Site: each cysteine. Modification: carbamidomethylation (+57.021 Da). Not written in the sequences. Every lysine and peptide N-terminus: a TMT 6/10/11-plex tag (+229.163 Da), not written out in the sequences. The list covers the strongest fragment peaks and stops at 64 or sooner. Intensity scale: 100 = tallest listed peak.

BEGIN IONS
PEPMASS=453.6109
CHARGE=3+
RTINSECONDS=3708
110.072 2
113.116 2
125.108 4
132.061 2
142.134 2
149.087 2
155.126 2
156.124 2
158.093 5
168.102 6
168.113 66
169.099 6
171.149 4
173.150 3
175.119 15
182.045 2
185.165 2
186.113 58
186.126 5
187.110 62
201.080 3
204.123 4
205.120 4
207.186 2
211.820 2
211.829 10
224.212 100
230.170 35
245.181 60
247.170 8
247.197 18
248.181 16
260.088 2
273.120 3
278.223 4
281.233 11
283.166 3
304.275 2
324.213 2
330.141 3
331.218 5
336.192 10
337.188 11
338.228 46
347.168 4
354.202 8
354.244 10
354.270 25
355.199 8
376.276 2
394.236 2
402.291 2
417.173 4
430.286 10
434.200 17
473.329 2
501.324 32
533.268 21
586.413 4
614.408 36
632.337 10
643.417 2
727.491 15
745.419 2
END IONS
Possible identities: {"TVALLVVSGDR": "99%"}
Calculated mass: 1357.8132 Da
Error: -1.7 ppm
Matched intensity: 27%
Bonds covered: 9 of 10
Neutral mass: 1357.811 Da
Order not shown by the fragments: G9-D10
Labelled peaks:
ion	m/z
y(1)-NH3	158.093
y(1)	175.119
cleaved tag	230.170
int. SGD	260.088
y(2)-NH3	273.120
y(3)-NH3	330.141
b(1)	331.218
y(3)	347.168
a(2)	402.291
y(4)-NH3	417.173
b(2)	430.286
y(4)	434.200
a(3)	473.329
b(3)	501.324
y(5)	533.268
a(4)	586.413
b(4)	614.408
y(6)	632.337
b(5)	727.491
y(7)	745.419

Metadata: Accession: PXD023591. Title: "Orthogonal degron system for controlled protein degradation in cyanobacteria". Sample species: Synechococcus elongatus PCC 7942 = FACHB-805. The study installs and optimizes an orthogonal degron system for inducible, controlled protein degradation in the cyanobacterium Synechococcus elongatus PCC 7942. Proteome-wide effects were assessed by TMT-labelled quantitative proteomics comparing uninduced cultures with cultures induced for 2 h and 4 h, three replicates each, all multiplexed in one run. Acetone precipitation, TFE-assisted reduction/alkylation, trypsin/LysC digestion, C18 StageTip cleanup, TMT labelling and pooling; nanoLC C18 125-min gradient on Q Exactive HF-X, top-15 HCD DDA. Experimental condition: strain: PCC 7942; method: TMT labelling, nanoLC-MS/MS Q Exactive HF-X, HCD DDA; mixed conditions: uninduced, 2 h induced, 4 h induced degron system (3 replicates each). Digestion: trypsin.